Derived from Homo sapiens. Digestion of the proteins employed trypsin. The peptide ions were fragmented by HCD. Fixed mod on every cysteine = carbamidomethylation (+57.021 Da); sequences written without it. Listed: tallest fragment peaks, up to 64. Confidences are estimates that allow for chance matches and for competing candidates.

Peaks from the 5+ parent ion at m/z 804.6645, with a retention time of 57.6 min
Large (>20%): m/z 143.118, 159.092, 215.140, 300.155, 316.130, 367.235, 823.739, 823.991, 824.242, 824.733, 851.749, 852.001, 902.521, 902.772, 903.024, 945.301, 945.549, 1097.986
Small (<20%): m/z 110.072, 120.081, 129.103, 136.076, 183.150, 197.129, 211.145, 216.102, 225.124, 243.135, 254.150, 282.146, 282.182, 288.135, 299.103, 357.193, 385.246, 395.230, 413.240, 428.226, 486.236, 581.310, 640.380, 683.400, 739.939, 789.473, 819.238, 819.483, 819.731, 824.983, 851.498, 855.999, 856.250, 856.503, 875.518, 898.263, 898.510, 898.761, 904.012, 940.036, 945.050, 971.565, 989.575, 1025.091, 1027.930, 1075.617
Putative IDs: {"ELGIWEPLAVKLQTYKTAVETAVLLLRIDDIVSGHK": "high"}
Calculated monoisotopic mass: 4018.2507 Da; Matched intensity: 30%; Backbone bonds with an ion: 15 of 35; Source protein: T-complex protein 1 subunit gamma (CCT3, P49368); Position in protein: 492-527; Observed mass: 4018.286 Da; Stretches of unproven order: E1-L2, W5-E6, P7-L8, A9-K16, T21-A22, L25-D30, I31-V32, S33-K36
Fragment annotation: 215.14 (a2+), 1097.99 (y30+++), 159.09 (immonium W), 300.16 (b3+), 225.12 (b2-H2O+), 395.23 (b4-H2O+), 581.31 (b5-H2O+), 243.14 (b2+), 129.10 (y1-H2O+), 1075.62 (y20++), 385.25 (a4+), 940.04 (y17++), 640.38 (y6+), 136.08 (immonium Y), 989.58 (y18++), 875.52 (y16++), 739.94 (y13++), 357.19 (internal GIW), 1027.93 (y28+++), 486.24 (internal GIWE), 789.47 (y14++), 282.18 (internal PLA), 413.24 (b4+), 1025.09 (y19++), 110.07 (immonium H), 683.40 (y12++), 282.15 (b3-H2O+), 428.23 (y4+)